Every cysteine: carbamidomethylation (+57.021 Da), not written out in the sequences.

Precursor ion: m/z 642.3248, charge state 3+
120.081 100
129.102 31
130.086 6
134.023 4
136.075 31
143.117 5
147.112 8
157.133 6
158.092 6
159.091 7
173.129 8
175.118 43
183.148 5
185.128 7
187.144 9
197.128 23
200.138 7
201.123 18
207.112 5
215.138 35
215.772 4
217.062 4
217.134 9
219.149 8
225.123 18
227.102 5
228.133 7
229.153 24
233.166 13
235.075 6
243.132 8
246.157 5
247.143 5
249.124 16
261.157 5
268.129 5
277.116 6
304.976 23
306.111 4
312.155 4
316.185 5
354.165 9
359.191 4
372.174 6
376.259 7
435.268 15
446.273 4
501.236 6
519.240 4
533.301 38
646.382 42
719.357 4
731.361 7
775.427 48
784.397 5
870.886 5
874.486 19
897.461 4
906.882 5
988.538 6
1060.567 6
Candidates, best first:
* ELEFLSM(+15.99)ANVELSSLAR - almost certain
Modifications: oxidation on M7; Theoretical neutral mass: 1923.9612 Da; Precursor mass error: -4.5 ppm; Bonds covered: 12 of 16; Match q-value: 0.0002; Protein match: Acidic leucine-rich nuclear phosphoprotein 32 family member E (Anp32e, P97822); Precursor neutral mass: 1923.953 Da
Assignments: F immonium = 120.081; int(LA-CO) = 157.133; y1-NH3 = 158.092; int(LS-CO) = 173.129; y1 = 175.118; int(LA) = 185.128; int(LS) = 201.123; a2 = 215.138; int(SM(+15.99)-H2O) = 217.062; b2-H2O = 225.123; int(FL-CO) = 233.166; int(SM(+15.99)) = 235.075; b2 = 243.132; y2 = 246.157; int(EF-CO) = 249.124; int(FL) = 261.157; int(EF) = 277.116; int(SM(+15.99)A) = 306.111; b3-H2O = 354.165; int(SSLA) = 359.191; b3 = 372.174; y4 = 446.273; b4-H2O = 501.236; b4 = 519.240; y5 = 533.301; y6 = 646.382; b6 = 719.357; y7 = 775.427; y8 = 874.486; y9 = 988.538

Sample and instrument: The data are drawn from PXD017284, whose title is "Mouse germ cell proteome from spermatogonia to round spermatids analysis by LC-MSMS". Species: Mus musculus. The sample: material: male germ cells; fraction: fraction 3. Peptides were produced with trypsin as the protease. Instrument: Q Exactive HF (fragmentation by HCD).